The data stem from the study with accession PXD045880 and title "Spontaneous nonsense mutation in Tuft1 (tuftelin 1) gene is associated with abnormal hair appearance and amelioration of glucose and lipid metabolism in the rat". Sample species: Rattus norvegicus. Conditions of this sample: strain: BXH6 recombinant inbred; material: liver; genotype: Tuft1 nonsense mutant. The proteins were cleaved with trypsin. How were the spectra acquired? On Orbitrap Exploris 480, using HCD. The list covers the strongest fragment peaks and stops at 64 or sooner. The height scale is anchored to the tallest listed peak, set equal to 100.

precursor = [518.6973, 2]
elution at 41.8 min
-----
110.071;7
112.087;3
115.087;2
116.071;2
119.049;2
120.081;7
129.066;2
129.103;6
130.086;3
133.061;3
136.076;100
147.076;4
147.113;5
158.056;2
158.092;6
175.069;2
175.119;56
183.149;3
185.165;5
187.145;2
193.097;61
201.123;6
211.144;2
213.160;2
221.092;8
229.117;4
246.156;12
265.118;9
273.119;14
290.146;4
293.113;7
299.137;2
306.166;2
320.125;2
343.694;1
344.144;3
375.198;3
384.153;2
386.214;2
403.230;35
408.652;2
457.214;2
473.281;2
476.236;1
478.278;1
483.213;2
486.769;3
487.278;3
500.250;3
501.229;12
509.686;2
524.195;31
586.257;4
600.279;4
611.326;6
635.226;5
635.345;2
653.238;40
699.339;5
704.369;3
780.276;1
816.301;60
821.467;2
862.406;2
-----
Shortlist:
  GYYEC(+45.99)EAR - firm
Chemical formula: C43H61N11O15S2
Calculated mass: 1035.3790 Da
Precursor mass error: +1.0 ppm
Cleavages seen: 6 of 7
Protein match: Cell adhesion molecule CEACAM1 (Ceacam1, P16573)
Protein positions: 211-218
Observed mass: 1035.380 Da
Peak identities:
-----
110.071;7 (?)
112.087;3 (R-17 immonium)
115.087;2 (?)
116.071;2 (?)
119.049;2 (?)
120.081;7 (?)
129.066;2 (?)
129.103;6 (?)
130.086;3 (?)
133.061;3 (?)
136.076;100 (Y immonium)
147.076;4 (?)
147.113;5 (?)
158.056;2 (?)
158.092;6 (y1-17)
175.069;2 (?)
175.119;56 (y1)
183.149;3 (?)
185.165;5 (?)
187.145;2 (?)
193.097;61 (a2)
201.123;6 (?)
211.144;2 (?)
213.160;2 (?)
221.092;8 (b2)
229.117;4 (?)
246.156;12 (y2)
265.118;9 (internal-YE-28)
273.119;14 (?)
290.146;4 (?)
293.113;7 (internal-YE)
299.137;2 (?)
306.166;2 (?)
320.125;2 (?)
343.694;1 (?)
344.144;3 (?)
375.198;3 (y3)
384.153;2 (b3)
386.214;2 (?)
403.230;35 (?)
408.652;2 (y6^2+)
457.214;2 (?)
473.281;2 (?)
476.236;1 (?)
478.278;1 (?)
483.213;2 (?)
486.769;3 (?)
487.278;3 (?)
500.250;3 (?)
501.229;12 (?)
509.686;2 (p-18^2+)
524.195;31 (y4)
586.257;4 (?)
600.279;4 (?)
611.326;6 (?)
635.226;5 (y5-18)
635.345;2 (?)
653.238;40 (y5)
699.339;5 (?)
704.369;3 (?)
780.276;1 (?)
816.301;60 (y6)
821.467;2 (?)
862.406;2 (?)
-----